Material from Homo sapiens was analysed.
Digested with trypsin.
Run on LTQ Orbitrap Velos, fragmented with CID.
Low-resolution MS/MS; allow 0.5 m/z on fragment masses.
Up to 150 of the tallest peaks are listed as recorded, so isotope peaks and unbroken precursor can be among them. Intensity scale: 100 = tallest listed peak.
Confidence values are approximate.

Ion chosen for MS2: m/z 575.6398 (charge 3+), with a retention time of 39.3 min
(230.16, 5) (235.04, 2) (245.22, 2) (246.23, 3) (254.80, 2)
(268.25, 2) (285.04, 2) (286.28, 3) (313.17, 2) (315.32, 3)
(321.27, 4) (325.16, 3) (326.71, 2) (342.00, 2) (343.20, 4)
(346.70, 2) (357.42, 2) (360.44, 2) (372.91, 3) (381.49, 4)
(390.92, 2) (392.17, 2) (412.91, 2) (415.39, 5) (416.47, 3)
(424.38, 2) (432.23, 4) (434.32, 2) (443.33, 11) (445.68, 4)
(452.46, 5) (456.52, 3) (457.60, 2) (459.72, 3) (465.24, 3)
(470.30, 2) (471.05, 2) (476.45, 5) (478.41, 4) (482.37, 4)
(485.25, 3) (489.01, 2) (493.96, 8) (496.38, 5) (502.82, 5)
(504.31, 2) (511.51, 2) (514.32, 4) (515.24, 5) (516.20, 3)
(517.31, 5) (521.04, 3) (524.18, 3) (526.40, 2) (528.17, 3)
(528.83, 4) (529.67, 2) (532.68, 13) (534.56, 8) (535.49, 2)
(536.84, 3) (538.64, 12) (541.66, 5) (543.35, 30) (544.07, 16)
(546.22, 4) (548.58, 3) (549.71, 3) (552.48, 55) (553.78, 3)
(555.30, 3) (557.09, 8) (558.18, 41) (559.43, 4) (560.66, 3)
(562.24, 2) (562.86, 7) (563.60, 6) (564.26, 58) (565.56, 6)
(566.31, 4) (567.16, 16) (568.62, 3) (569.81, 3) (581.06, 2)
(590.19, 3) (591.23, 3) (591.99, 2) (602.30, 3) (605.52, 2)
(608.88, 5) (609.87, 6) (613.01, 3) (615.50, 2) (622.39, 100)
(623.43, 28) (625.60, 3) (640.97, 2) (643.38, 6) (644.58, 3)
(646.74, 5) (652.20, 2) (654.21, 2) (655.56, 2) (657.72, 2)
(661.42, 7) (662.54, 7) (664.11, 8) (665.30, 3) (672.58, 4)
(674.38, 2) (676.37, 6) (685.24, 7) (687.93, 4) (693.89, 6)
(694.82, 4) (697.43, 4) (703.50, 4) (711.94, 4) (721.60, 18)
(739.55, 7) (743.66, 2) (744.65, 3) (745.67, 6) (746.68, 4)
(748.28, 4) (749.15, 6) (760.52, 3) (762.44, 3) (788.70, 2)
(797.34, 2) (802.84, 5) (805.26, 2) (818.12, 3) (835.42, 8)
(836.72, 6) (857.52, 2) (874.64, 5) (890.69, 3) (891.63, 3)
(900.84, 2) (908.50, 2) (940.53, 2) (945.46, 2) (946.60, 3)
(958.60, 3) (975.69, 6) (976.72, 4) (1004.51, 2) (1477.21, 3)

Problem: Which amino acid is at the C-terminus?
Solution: K, lysine.

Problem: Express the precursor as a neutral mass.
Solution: The calculation (m/z − 1.00728) × 3 returns 1723.898 Da.

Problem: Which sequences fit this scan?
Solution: TKFNVATQNVSTLSSK
ID confidence: very high

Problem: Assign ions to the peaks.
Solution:
* 230.16 = b2
* 321.27 = y3
* 434.32 = y4
* 532.68 = y10 2+
* 543.35 = b10-H2O 2+
* 552.48 = b10 2+
* 622.39 = y6
* 623.43 = y6 iso1
* 661.42 = b6
* 721.60 = y7
* 762.44 = b7
* 835.42 = y8
* 1004.51 = b9

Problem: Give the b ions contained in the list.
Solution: b2, b6, b7, b9 and b10.

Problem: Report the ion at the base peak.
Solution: Peak m/z 622.39 -> y6: the last 6 residues (STLSSK), charge 1+.

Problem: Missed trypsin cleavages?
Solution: No cut occurred after K2, so the count is 1.

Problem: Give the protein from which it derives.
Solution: Sentrin-specific protease 5 (SENP5, Q96HI0), residues 80 to 95.